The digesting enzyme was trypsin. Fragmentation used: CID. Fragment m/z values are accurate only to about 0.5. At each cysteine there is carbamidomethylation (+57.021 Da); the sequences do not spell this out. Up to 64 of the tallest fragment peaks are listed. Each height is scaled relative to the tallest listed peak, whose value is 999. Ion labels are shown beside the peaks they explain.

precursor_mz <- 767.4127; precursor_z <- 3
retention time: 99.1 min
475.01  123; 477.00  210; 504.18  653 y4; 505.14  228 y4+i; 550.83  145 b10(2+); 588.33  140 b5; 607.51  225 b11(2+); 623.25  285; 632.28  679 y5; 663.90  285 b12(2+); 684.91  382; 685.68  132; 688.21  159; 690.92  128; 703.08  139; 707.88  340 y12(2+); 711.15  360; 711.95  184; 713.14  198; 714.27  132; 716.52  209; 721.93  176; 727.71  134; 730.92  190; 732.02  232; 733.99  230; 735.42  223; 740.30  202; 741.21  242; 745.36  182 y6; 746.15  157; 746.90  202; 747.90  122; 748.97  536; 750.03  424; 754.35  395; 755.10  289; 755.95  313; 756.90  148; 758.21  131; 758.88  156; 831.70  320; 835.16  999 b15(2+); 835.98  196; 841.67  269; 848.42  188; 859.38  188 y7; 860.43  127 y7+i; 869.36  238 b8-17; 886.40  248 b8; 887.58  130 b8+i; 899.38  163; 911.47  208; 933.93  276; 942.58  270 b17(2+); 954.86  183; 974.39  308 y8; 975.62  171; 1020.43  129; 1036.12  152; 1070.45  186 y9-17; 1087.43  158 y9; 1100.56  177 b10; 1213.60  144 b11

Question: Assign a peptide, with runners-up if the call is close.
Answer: FNLNVQAVDVLLDNIQSIER 99%

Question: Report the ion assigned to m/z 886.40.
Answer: The ion b8 gives the peak at m/z 886.40; it corresponds to the first 8 residues (FNLNVQAV), charge 1+.

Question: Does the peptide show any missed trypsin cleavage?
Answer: Missed sites: 0.